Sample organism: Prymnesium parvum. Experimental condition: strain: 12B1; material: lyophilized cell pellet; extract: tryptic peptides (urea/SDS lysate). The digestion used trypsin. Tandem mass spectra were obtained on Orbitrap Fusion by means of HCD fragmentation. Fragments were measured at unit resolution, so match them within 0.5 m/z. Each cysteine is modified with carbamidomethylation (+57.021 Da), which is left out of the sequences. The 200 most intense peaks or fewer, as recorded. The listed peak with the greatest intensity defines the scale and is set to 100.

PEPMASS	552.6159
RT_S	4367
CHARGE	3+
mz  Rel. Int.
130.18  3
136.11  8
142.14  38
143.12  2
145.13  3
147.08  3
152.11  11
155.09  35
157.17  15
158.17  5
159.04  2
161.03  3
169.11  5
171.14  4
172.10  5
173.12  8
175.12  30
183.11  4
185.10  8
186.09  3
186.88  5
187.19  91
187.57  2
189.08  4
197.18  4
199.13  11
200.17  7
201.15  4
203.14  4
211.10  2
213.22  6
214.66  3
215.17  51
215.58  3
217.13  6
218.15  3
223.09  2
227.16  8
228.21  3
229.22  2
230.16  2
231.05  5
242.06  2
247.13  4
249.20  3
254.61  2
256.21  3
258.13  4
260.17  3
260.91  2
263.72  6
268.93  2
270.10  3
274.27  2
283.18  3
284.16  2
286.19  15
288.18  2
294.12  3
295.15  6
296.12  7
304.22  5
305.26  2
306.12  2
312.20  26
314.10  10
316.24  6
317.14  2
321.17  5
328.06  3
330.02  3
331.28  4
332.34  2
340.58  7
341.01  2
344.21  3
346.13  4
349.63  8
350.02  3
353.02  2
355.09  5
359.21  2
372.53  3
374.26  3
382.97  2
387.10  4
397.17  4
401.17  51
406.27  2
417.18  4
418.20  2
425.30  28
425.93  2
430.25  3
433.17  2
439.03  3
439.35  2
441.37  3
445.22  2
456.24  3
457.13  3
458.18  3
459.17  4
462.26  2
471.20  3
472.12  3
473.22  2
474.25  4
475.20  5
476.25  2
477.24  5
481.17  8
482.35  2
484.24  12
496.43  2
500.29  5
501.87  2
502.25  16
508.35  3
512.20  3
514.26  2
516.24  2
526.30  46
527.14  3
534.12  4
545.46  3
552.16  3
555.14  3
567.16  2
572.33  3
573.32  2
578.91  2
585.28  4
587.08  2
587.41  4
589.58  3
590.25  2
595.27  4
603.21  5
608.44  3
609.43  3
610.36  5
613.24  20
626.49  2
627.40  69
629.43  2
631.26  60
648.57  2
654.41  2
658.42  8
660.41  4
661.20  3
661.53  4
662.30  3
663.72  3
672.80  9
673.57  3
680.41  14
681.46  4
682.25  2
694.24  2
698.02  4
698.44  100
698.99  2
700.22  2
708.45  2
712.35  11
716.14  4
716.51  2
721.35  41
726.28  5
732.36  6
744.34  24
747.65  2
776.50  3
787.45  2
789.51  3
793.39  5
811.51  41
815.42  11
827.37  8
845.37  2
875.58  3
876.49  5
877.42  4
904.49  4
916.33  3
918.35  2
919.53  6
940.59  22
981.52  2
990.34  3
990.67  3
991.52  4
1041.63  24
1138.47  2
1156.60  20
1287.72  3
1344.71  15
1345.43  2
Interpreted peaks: 175.12 (y_1 +R); 425.30 (y_3 +LH); 526.30 (y_4 +T); 627.40 (y_5 +T); 698.44 (y_6 +A); 811.51 (y_7 +I); 940.59 (y_8 +E); 1041.63 (y_9 +T); 1156.60 (y_10 +D); 1287.72 (y_11 +M); 721.35 (y_13++ +PG); 215.17 (b_2 +IT); 185.10 (b_4++ +PG); 500.29 (b_5 +M); 845.37 (b_8 +DTE); 680.41 (y_6-H2O); 712.35 (y_13-H2O++); 187.19 (a_2); 312.20 (y_2 or b_3); 672.80 (y_12++ or b_13++); 1344.71 (y_12 or b_13); 527.14 (y_4 iso1); 681.46 (y_6-H2O iso1)
Proposed sequence: ITPGMDTEIATTLHR
Probability correct: 0.99
Alternatives: none found
PTMs: none
Theoretical neutral mass: 1654.8349 Da
Precursor mass error: -5.4 ppm
Bonds covered: 11 of 14
Protein: Dihydrolipoyl dehydrogenase (AB1Y20_007235, A0AB34ITY1)
Position in protein: 248-262
Precursor neutral mass: 1654.826 Da
Residues whose order the peaks leave open: I1-T2, P3-G4, L13-H14